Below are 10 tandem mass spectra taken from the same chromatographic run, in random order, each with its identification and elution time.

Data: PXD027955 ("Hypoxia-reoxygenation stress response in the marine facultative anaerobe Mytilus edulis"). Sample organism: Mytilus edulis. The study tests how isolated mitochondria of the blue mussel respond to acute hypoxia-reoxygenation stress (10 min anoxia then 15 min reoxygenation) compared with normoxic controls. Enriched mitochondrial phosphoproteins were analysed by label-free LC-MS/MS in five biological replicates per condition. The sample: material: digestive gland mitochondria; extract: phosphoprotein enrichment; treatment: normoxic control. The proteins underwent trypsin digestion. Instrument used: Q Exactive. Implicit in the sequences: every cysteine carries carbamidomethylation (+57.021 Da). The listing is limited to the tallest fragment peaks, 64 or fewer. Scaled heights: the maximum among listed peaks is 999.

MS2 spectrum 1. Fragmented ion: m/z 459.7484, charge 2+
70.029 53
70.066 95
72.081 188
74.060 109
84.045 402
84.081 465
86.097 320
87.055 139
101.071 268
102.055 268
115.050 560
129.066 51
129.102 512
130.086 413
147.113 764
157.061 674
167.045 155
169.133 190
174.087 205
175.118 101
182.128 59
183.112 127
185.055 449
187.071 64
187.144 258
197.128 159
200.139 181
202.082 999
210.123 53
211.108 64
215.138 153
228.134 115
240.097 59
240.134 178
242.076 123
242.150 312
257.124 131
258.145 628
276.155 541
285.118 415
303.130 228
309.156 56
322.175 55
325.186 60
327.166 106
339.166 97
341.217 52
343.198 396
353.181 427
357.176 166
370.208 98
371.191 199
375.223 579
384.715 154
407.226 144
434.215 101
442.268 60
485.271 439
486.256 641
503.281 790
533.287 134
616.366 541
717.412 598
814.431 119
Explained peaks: y1 +K = 147.113 | y2 +E = 276.155 | y3 +V = 375.223 | y4 +Q = 503.281 | y5 +I = 616.366 | y6 +T = 717.412 | b2 +SN = 202.082 | b3 +T = 303.130 | y1-H2O = 129.102 | y1-NH3 = 130.086 | y2-H2O = 258.145 | y4-H2O = 485.271 | y4-NH3 = 486.256 | y7-NH3 = 814.431 | y7-H2O 2+ = 407.226 | b2-NH3 = 185.055 | b3-H2O = 285.118 | a2 = 174.087 | int. TI-CO = 187.144 | int. TI-H2O = 197.128 | int. QV-CO = 200.139 | int. TI = 215.138 | int. QV = 228.134 | int. IQ = 242.150 | int. TIQ-H2O = 325.186 | int. QVE-H2O = 339.166 | int. IQV = 341.217 | int. TIQ = 343.198 | int. QVE = 357.176 | int. TIQV = 442.268 | immonium V = 72.081 | immonium T = 74.060 | immonium E-H2O = 84.045 | immonium K-NH3 = 84.081 | immonium L/I = 86.097 | immonium N = 87.055 | immonium Q = 101.071 | immonium E = 102.055
Peptide call: SNTIQVEK, firm
Retention time: 19.9 min

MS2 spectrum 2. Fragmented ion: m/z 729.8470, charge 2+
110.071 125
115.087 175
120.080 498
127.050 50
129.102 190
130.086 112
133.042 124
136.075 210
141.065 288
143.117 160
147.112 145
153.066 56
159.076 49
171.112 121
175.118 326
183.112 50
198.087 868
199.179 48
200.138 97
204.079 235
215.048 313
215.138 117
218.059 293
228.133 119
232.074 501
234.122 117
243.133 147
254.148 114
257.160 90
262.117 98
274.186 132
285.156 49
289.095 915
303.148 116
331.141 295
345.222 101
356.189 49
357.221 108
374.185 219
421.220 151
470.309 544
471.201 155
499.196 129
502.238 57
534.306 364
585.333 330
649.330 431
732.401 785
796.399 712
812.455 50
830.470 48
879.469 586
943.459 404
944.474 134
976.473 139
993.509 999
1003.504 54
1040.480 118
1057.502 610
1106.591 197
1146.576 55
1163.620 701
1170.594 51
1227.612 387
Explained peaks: y1 +R = 175.118 | y2 +V = 274.186 | y3 +M(ox) = 421.220 | y4 +L = 534.306 | y5 +D = 649.330 | y6 +F = 796.399 | y7 +F = 943.459 | y8 +N = 1057.502 | y9 +L = 1170.594 | y10 +G = 1227.612 | b2 +AC = 232.074 | b3 +G = 289.095 | y2-NH3 = 257.160 | y3-CH4SO = 357.221 | y4-CH4SO = 470.309 | y5-CH4SO = 585.333 | y6-CH4SO = 732.401 | y7-CH4SO = 879.469 | y8-CH4SO = 993.509 | y8-NH3 = 1040.480 | y9-CH4SO = 1106.591 | y10-CH4SO = 1163.620 | b5-NH3 = 499.196 | a2 = 204.079 | int. GLN = 285.156 | int. CGL = 331.141 | immonium F = 120.080 | immonium C(cam) = 133.042
Peptide call: ACGLNFFDLM(ox)VR, firm
Retention time: 120.8 min

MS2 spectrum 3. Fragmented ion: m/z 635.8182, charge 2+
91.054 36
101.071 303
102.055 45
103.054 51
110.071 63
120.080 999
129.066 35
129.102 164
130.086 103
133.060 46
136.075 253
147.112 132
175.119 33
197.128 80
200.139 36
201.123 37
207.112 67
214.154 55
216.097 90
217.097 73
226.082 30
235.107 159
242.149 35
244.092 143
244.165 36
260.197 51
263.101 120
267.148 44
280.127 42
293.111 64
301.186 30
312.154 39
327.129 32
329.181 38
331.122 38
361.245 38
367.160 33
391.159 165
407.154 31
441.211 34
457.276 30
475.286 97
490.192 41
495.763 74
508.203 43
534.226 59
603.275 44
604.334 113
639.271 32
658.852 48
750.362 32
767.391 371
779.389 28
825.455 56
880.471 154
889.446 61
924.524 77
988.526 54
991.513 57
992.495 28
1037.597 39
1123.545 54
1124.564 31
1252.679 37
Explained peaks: y1 +K = 147.112 | y2 +L = 260.197 | y3 +T = 361.245 | y4 +N = 475.286 | y5 +E = 604.334 | y6 +Y = 767.391 | y7 +I = 880.471 | y9 +DQ = 1123.545 | b2 +FD = 263.101 | b3 +Q = 391.159 | y1-H2O = 129.102 | y1-NH3 = 130.086 | y4-H2O = 457.276 | y6-NH3 = 750.362 | y8-NH3 = 991.513 | y8-H2O 2+ = 495.763 | a2 = 235.107 | int. QI-CO = 214.154 | int. NT = 216.097 | int. QI = 242.149 | int. DQ = 244.092 | int. YE = 293.111 | int. NTL = 329.181 | int. YEN = 407.154 | int. YENT = 508.203 | immonium Q = 101.071 | immonium E = 102.055 | immonium F = 120.080 | immonium Y = 136.075
Peptide call: FDQIYENTLK, firm
Retention time: 73.5 min

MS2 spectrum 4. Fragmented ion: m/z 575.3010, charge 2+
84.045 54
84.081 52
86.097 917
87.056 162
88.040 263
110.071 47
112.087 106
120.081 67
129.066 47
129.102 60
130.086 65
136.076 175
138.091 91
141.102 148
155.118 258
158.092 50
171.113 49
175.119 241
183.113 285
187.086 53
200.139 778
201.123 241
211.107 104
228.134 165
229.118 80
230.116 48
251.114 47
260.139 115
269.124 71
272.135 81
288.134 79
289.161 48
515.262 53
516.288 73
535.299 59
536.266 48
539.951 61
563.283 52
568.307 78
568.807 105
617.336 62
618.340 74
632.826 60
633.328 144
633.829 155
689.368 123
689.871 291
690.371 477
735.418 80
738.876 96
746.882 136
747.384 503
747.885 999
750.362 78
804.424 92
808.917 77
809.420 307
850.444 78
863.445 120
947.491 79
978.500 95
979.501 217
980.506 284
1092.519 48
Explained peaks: y1 +R = 175.119 | y2 +N = 289.161 | y4 +FV = 535.299 | y6 +SI = 735.418 | y7 +D = 850.444 | y8 +P = 947.491 | y1-NH3 = 158.092 | y2-NH3 = 272.135 | immonium L/I = 86.097 | immonium N = 87.056 | immonium D = 88.040 | immonium R-NH3 = 112.087 | immonium F = 120.081
Peptide call: TTPDSIFVNR, firm
Retention time: 70.7 min

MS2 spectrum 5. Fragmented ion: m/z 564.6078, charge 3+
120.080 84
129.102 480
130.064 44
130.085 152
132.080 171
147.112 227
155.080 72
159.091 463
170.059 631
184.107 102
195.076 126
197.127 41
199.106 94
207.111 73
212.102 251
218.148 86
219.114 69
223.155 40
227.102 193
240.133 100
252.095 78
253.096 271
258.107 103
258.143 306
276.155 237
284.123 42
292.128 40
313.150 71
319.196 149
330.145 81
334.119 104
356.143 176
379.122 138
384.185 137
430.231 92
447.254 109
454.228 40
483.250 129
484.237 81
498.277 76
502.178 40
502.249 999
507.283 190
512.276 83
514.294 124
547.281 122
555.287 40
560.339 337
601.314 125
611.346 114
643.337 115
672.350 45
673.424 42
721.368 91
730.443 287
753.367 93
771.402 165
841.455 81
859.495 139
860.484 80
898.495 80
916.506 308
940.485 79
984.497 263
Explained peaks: y1 +K = 147.112 | y2 +E = 276.155 | y4 +PE = 502.249 | y5 +V = 601.314 | y6 +A = 672.350 | y9 +PNT = 984.497 | y13 2+ = 753.367 | b2 +WM(ox) = 334.119 | y1-H2O = 129.102 | y1-NH3 = 130.085 | y2-H2O = 258.143 | y4-H2O = 484.237 | y13-CH4SO 2+ = 721.368 | int. PNT = 313.150 | int. PEE = 356.143 | int. PNTA = 384.185 | int. PNTAV = 483.250 | immonium W = 159.091
Peptide call: WM(ox)M(ox)VKPNTAVPEEK, firm
Probable second peptide in the scan: NPGEGIIQTAK (2+), giving b2 = 212.102 | y2 = 218.148 | y3 = 319.196 | y4 = 447.254 | y5 = 560.339 | y6 = 673.424 | y7 = 730.443 | y9 = 916.506
Retention time: 46.8 min

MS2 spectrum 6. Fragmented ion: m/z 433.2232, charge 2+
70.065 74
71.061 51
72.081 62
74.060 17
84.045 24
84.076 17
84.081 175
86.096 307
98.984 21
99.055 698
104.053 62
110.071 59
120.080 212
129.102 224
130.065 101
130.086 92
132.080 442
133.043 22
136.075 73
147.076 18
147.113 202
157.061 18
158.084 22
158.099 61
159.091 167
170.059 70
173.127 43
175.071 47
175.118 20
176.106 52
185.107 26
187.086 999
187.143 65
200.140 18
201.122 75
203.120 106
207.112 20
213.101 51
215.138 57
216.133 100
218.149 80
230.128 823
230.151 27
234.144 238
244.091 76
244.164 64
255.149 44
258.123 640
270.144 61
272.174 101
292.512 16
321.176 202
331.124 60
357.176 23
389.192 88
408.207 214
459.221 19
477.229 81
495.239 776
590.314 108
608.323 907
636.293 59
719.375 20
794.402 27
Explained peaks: y1 +K = 147.113 | y2 +S = 234.144 | y3 +S = 321.176 | y4 +S = 408.207 | y5 +S = 495.239 | y6 +I = 608.323 | y7 +W = 794.402 | b2 +AW = 258.123 | y1-H2O = 129.102 | y1-NH3 = 130.086 | y2-H2O = 216.133 | y5-H2O = 477.229 | y6-H2O = 590.314 | y7-NH3 2+ = 389.192 | a2 = 230.128 | int. SS-CO = 147.076 | int. SS-H2O = 157.061 | int. IS-CO = 173.127 | int. SS = 175.071 | int. IS = 201.122 | immonium K-NH3 = 84.081 | immonium L/I = 86.096 | immonium W = 159.091
Peptide call: AWISSSSK, firm
Retention time: 30.9 min

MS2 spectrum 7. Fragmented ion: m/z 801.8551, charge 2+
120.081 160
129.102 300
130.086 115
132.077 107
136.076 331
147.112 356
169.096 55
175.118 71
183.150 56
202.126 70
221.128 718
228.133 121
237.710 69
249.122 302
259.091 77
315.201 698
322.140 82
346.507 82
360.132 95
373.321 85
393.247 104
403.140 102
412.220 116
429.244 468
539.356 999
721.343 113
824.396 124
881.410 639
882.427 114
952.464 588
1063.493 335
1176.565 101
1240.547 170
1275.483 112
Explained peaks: y1 +K = 147.112 | y3 +PA = 315.201 | y4 +N = 429.244 | y7 +TYM = 824.396 | y8 +G = 881.410 | y9 +A = 952.464 | y11 +CQ = 1240.547 | b2 +TF = 249.122 | y1-H2O = 129.102 | y1-NH3 = 130.086 | y4-NH3 = 412.220 | y10-NH3 = 1063.493 | a2 = 221.128 | int. PA = 169.096 | int. GTY = 322.140 | int. CQA = 360.132 | int. NCQ = 403.140 | immonium F = 120.081 | immonium Y = 136.076
Peptide call: TFNCQAGTYMNPAK, firm
Retention time: 58.2 min

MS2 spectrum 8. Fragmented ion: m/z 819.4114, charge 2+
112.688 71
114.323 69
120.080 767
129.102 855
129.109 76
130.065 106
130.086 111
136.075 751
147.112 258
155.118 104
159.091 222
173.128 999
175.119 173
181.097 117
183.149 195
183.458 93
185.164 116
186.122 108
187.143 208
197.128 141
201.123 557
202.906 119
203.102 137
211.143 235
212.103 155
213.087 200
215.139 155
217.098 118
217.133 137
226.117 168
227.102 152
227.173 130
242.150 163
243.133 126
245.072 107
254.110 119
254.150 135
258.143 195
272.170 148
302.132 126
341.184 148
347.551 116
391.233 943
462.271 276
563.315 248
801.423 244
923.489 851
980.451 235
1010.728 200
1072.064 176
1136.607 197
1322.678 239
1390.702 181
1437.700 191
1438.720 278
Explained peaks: y1 +K = 147.112 | y3 +PF = 391.233 | y4 +A = 462.271 | y5 +T = 563.315 | y8 +FNV = 923.489 | y10 +NV = 1136.607 | y12 +GE = 1322.678 | y13 +D = 1437.700 | b2 +TV = 201.123 | y1-H2O = 129.102 | y1-NH3 = 130.086 | a2 = 173.128 | immonium F = 120.080
Peptide call: TVDGENVFNVTAPFK, firm
Retention time: 107.5 min

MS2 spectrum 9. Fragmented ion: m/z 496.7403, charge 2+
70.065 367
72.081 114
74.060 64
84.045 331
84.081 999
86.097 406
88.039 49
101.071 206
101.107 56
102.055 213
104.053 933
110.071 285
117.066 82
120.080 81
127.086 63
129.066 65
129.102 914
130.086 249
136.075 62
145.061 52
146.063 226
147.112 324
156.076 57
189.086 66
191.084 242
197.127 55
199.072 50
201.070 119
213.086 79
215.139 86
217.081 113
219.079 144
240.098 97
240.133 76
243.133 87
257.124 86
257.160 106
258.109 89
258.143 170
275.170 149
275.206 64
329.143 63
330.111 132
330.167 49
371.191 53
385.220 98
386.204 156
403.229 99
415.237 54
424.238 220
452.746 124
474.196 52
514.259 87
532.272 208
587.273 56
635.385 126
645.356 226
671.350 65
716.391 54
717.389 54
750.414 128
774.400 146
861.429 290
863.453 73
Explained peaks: y1 +K = 147.112 | y2 +Q = 275.170 | y3 +Q = 403.229 | y4 +E = 532.272 | y5 +I = 645.356 | y6 +E = 774.400 | y7 +S = 861.429 | b2 +MS = 219.079 | y1-H2O = 129.102 | y1-NH3 = 130.086 | y2-H2O = 257.160 | y2-NH3 = 258.143 | y3-H2O = 385.220 | y3-NH3 = 386.204 | y4-H2O = 514.259 | b2-H2O = 201.070 | b3-H2O = 330.111 | a2 = 191.084 | int. SEI = 330.167 | int. IEQ = 371.191 | immonium E-H2O = 84.045 | immonium K-NH3 = 84.081 | immonium L/I = 86.097 | immonium Q = 101.071 | immonium K = 101.107 | immonium E = 102.055 | immonium M = 104.053
Peptide call: MSEIEQQK, firm
Retention time: 19.7 min

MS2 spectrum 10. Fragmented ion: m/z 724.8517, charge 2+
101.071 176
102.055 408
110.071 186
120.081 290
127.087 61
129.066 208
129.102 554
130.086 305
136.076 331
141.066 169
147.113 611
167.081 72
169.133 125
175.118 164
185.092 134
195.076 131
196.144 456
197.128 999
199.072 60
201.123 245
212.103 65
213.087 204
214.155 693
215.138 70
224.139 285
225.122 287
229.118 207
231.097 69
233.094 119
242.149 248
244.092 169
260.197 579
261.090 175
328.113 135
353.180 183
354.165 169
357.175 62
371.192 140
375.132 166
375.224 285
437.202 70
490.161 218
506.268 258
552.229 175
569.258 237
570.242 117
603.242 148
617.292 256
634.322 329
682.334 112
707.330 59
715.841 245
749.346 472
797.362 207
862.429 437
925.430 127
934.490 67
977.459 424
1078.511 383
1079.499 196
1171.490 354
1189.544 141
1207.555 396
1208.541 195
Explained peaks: y1 +K = 147.113 | y2 +I = 260.197 | y3 +D = 375.224 | y4 +M = 506.268 | y5 +Q = 634.322 | y6 +D = 749.346 | y7 +L = 862.429 | y8 +D = 977.459 | y9 +T = 1078.511 | y10 +E = 1207.555 | b2 +QL = 242.149 | b3 +E = 371.192 | y1-H2O = 129.102 | y1-NH3 = 130.086 | y5-NH3 = 617.292 | y10-H2O = 1189.544 | b2-H2O = 224.139 | b2-NH3 = 225.122 | b3-H2O = 353.180 | b3-NH3 = 354.165 | b5-H2O = 569.258 | b5-NH3 = 570.242 | b6-H2O = 682.334 | b7-H2O = 797.362 | b8-H2O = 925.430 | b10-H2O = 1171.490 | a1 = 101.071 | a2 = 214.155 | precursor-H2O 2+ = 715.841 | int. DL-CO = 201.123 | int. ET-H2O = 213.087 | int. DL = 229.118 | int. ET = 231.097 | int. DQ = 244.092 | int. LDQ = 357.175 | int. DQM = 375.132 | int. DQMD = 490.161 | immonium E = 102.055
Peptide call: QLETDLDQMDIK, firm
Retention time: 86.8 min